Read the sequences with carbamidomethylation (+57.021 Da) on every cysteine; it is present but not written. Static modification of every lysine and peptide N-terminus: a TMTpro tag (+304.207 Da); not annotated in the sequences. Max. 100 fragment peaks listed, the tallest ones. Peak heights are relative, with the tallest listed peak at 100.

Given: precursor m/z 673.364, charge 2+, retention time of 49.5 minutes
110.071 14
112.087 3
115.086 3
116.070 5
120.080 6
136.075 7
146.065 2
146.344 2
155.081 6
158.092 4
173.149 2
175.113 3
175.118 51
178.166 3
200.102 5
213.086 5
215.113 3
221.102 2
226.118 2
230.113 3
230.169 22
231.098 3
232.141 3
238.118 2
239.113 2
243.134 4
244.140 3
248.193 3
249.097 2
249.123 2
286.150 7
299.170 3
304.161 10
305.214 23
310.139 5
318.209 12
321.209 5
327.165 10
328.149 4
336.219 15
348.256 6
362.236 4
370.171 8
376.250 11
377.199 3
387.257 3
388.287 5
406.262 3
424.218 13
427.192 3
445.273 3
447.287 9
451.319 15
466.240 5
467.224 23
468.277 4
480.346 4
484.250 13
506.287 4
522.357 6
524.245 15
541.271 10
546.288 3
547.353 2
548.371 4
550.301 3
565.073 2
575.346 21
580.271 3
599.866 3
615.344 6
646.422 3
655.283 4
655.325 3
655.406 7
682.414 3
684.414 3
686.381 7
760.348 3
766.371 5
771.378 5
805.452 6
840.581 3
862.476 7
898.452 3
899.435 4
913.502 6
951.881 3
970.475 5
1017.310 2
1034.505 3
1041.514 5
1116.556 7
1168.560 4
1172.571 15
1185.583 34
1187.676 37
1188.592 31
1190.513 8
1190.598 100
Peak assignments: 175.118: y1+ +R, 484.250: y4+ +PPD, 541.271: y5+ +G, 771.378: y7+ +VM, 899.435: y8+ +Q, 970.475: y9+ +A, 376.250: b1+ +A, 447.287: b2+ +A, 575.346: b3+ +Q, 805.452: b5+ +VM, 862.476: b6+ +G, 158.092: y1-NH3+, 370.171: y3-NH3+, 466.240: y4-H2O+, 467.224: y4-NH3+, 524.245: y5-NH3+, 655.283: y6-NH3+, 328.149: y6-NH3++, 348.256: a1+, 547.353: a3+, 299.170: internal-AQV, 310.139: internal-PPD, 112.087: Imm-R-NH3, 305.214: cleaved tag
Possible peptides:
1. AAQVMGPPDR	99%
Formula: C51[13C]7H97N15[15N]2O17S
Monoisotopic mass: 1344.7145 Da
Bonds covered: 6 of 9
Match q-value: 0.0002
From protein: Far upstream element (FUSE) binding protein 3 (Fubp3, Q3TIX6)
Position in protein: 300-309
Species: Mus musculus
Residues whose order the peaks leave open: V4-M5, P7-D9

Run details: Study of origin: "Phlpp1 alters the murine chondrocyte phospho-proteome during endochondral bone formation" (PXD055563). Sample origin: Mus musculus. Sample conditions: material: chondrocytes; extract: total protein (unenriched); fraction: 11. The peptides come from proteins digested with trypsin. Acquired on Orbitrap Fusion Lumos.